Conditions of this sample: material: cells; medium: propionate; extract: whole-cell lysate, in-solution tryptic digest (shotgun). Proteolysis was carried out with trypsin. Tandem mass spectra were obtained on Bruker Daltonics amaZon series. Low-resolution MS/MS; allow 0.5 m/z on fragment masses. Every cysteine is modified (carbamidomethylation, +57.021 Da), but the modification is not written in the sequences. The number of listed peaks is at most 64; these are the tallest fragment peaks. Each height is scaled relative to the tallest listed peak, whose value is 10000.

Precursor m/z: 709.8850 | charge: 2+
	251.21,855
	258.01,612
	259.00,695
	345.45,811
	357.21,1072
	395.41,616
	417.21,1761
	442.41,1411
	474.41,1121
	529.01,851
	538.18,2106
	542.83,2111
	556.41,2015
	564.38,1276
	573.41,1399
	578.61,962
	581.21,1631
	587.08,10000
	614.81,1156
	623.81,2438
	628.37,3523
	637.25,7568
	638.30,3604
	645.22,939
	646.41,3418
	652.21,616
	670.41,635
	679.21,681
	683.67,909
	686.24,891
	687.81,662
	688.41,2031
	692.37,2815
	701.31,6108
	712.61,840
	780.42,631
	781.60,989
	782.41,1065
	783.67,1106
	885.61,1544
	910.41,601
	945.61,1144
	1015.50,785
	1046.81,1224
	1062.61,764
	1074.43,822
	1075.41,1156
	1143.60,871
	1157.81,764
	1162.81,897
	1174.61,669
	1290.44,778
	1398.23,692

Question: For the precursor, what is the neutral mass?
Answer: 1417.755 Da, which is the difference m/z − 1.00728 multiplied by 2.

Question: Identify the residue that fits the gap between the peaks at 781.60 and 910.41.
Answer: The gap equals 128.81 and corresponds to glutamate (E), which has a residue mass of 129.04.

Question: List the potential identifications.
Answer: TRHNEGHIEVVK
Confidence in the match: firm
Other possibilities: n/a

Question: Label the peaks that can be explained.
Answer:
m/z 258.01: b2
m/z 345.45: y3
m/z 395.41: b3
m/z 474.41: y4
m/z 581.21: y10^2
m/z 587.08: y5 or b10^2
m/z 637.25: b11^2
m/z 701.31: p-H2O^2
m/z 781.60: y7
m/z 910.41: y8
m/z 945.61: b8
m/z 1074.43: b9
m/z 1143.60: y10-H2O

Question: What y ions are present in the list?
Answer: y3, y4, y7, y8 and y10.

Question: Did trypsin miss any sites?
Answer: 1 altogether: after R2.

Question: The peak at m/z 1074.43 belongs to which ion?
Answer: That peak, m/z 1074.43, is b9: the first 9 residues (TRHNEGHIE), charge 1+.